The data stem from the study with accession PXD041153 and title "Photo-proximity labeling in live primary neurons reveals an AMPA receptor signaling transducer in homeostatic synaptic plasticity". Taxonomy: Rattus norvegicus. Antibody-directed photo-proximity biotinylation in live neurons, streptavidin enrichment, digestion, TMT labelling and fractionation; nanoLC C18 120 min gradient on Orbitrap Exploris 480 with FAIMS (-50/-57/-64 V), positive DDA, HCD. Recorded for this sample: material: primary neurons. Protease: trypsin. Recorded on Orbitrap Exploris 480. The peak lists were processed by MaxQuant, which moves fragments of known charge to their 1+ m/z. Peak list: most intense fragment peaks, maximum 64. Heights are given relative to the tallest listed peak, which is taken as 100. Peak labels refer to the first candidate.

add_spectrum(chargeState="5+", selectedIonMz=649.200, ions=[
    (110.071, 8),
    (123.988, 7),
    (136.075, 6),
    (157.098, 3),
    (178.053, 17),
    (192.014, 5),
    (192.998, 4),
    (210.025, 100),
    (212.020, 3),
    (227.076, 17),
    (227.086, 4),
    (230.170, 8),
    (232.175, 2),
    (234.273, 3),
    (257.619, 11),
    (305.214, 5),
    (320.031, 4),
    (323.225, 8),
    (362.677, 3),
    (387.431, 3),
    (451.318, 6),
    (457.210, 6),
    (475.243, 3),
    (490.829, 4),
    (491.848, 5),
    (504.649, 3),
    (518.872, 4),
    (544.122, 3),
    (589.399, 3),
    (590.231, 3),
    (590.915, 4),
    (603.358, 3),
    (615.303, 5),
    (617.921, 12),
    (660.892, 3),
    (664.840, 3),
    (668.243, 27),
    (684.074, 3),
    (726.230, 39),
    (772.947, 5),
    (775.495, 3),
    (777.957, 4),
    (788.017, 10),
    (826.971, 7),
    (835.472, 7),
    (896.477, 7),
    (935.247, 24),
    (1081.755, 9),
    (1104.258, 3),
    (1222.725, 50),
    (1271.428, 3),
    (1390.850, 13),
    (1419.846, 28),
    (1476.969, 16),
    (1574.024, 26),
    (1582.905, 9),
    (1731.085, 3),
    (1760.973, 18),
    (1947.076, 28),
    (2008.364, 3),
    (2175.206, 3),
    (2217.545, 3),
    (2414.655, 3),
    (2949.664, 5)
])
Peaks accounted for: 136.075: imm(Y) | 305.214: cleaved tag | 451.318: y1 | 491.848: y3++ | 590.915: y5++ | 603.358: b6-NH3++ | 1081.755: y4 | 1222.725: b6 | 1476.969: y8 | 1574.024: y9
Sequence: [TMTpro]-K[TMTpro]LEEGGPVYSPPAQVVVK[TMTpro]K[TMTpro]
Posterior probability: 90%
Alternative assignments: none close
Modified residues: a TMTpro tag on the N-terminus, a TMTpro tag on K1, a TMTpro tag on K18 and a TMTpro tag on K19; Chemical formula: C125[13C]28H253N27[15N]8O39; Explained intensity: 20%; Bond coverage: 7 of 18; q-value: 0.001; Protein: Mitochondrial proton/calcium exchanger protein (Letm1, Q5XIN6); Residues: 132-150; Observed mass: 3240.964 Da; Residues whose order the peaks leave open: K1-G6, P7-S10, P12-Q14, V17-K18